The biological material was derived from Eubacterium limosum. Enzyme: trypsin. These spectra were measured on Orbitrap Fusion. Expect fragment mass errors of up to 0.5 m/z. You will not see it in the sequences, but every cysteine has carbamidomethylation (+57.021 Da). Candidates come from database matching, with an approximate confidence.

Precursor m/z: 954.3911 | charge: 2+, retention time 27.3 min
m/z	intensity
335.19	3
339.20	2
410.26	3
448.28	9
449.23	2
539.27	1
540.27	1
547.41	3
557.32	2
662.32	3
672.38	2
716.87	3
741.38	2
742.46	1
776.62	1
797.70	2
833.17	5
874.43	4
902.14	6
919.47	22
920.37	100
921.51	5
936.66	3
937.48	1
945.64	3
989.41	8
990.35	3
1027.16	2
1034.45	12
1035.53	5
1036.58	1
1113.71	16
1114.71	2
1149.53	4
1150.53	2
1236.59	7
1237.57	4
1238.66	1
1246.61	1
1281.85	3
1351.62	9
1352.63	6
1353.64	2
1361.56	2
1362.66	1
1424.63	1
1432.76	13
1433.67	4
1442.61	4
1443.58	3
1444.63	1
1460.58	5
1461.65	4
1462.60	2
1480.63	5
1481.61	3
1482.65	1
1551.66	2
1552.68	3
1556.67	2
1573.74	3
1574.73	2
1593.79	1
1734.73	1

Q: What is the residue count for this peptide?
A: Its length is 16 residues.

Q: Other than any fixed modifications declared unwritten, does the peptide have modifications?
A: No, none.

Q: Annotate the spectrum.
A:
| m/z | ion |
|---|---|
| 335.19 | y2+ +CR |
| 448.28 | y3+ +L |
| 547.41 | y4+ +V |
| 662.32 | y5+ +D |
| 919.47 | y7+ +PC |
| 1034.45 | y8+ +D |
| 1149.53 | y9+ +D |
| 1236.59 | y10+ +S |
| 1351.62 | y11+ +D |
| 1480.63 | y12+ +E |
| 833.17 | y14++ +LA |
| 557.32 | b5+ |
| 672.38 | b6+ +D |
| 874.43 | b8+ +SD |
| 989.41 | b9+ +D |
| 1361.56 | b12+ +PCD |
| 1460.58 | b13+ +V |
| 1573.74 | b14+ +L |
| 339.20 | b3-H2O+ |
| 410.26 | b4-H2O+ |
| 539.27 | b5-H2O+ |
| 741.38 | b7-H2O+ |
| 1442.61 | b13-H2O+ |
| 1556.67 | b14-NH3+ |
| 945.64 | p-H2O++ |
| 449.23 | y3+ iso1 |
| 990.35 | b9+ iso1 |
| 1035.53 | y8+ iso1 |
| 1150.53 | y9+ iso1 |
| 1237.57 | y10+ iso1 |
| 1352.63 | y11+ iso1 |
| 1362.66 | b12+ iso1 |
| 1461.65 | b13+ iso1 |
| 1481.61 | y12+ iso1 |
| 1574.73 | b14+ iso1 |

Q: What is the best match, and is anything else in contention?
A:
1. ENLAEDSDDPCDVLCR: 99%

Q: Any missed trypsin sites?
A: No.

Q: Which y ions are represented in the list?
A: y2, y3, y4, y5, y7, y8, y9, y10, y11, y12 and y14.

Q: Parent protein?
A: Uncharacterized protein (B2M23_20060, A0AAC9QXQ8), residues 59 to 74.